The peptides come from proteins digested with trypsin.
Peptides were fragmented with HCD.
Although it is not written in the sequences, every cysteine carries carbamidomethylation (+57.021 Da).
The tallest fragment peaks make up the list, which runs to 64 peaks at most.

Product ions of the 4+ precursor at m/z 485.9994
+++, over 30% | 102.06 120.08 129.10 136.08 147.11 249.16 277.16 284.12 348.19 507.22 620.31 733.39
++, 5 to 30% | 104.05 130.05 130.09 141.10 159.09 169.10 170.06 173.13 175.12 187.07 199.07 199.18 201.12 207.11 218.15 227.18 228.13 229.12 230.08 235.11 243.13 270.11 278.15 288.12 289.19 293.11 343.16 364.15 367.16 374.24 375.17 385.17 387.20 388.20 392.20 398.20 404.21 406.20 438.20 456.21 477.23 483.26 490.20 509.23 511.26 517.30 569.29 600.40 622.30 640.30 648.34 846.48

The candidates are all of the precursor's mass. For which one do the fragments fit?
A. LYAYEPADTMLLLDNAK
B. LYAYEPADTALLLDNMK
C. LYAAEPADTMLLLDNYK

Answer: B

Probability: 99%
Peak identities: 147.11: y1, 278.15: y2, 392.20: y3, 507.22: y4, 620.31: y5, 733.39: y6, 846.48: y7, 277.16: b2, 348.19: b3, 511.26: b4, 640.30: b5, 129.10: y1-H2O, 130.09: y1-NH3, 375.17: y3-NH3, 490.20: y4-NH3, 249.16: a2, 483.26: a4, 141.10: int. PA-CO, 169.10: int. PA, 187.07: int. AD, 199.18: int. LL-CO, 201.12: int. LD-CO, 207.11: int. YA-CO, 227.18: int. LL, 229.12: int. LD, 230.08: int. DN, 235.11: int. YA, 270.11: int. ADT-H2O, 284.12: int. PAD, 288.12: int. ADT, 293.11: int. YE, 343.16: int. LDN, 364.15: int. AYE, 385.17: int. PADT, 102.06: imm(E), 104.05: imm(M), 136.08: imm(Y)